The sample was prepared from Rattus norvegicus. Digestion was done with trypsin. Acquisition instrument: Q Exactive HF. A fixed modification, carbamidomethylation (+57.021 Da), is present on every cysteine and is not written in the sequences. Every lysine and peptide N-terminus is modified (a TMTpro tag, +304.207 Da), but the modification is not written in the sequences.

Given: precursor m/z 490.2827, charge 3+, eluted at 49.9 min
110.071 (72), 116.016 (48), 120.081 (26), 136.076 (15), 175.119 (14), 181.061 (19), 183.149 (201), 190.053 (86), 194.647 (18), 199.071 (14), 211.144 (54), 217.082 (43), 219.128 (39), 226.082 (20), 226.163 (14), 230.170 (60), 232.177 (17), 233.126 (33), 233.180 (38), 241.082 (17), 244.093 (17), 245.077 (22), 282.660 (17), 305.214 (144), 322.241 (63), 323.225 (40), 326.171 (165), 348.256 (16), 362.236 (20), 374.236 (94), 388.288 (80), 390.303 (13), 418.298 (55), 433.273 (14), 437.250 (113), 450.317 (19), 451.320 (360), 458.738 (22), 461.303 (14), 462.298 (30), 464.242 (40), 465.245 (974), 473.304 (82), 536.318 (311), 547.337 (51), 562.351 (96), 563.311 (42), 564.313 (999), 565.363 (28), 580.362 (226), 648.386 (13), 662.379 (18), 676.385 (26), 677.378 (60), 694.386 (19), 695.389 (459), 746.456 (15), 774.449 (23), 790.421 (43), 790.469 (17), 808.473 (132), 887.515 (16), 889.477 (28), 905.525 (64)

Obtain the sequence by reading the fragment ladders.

From precursor m/z 490.2827 and charge 3+, the neutral mass comes to 1467.826 Da.

y series, C-terminal residue first, counted from water plus a proton (19.018):
y1 451.320: +432.302 = K(+304.21)
y2 580.362: +129.042 = E
y3 695.389: +115.027 = D
y4 808.473: +113.084 = L/I
y5 905.525: +97.052 = P
From the last y ion to the intact peptide (MH+): 563.31 = tentatively C(+57.02) + V, or M + Q, after taking off the terminal +304.21, order unknown

b ions read from the N-terminal end; the starting point is a proton (1.007):
b1 465.245: +464.238 = C(+57.02) with the terminal +304.21
b2 564.313: +99.068 = V
b4 774.449: +210.136 = tentatively L/I + P, order unknown
b5 889.477: +115.028 = D
Delta mass, final b ion to full peptide (MH+ minus water): 561.35 = tentatively E + K(+304.21), order unknown

The matched peptide is CVPLDEK, calculated mass 1467.825 Da. The mass differences alone cannot distinguish L from I.

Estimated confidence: 99%
Assignments:
int(PL-28): 183.149
int(PL): 211.144
int(DE-28): 217.082
y1^2: 226.163
int(DE): 245.077
intact tag: 305.214
int(PLD): 326.171
a1: 437.250
y1: 451.320
b1: 465.245
a2: 536.318
y2-18: 562.351
b2: 564.313
y2: 580.362
y3-18: 677.378
y3: 695.389
a4: 746.456
b4: 774.449
y4-18: 790.469
y4: 808.473
y5-18: 887.515
b5: 889.477
y5: 905.525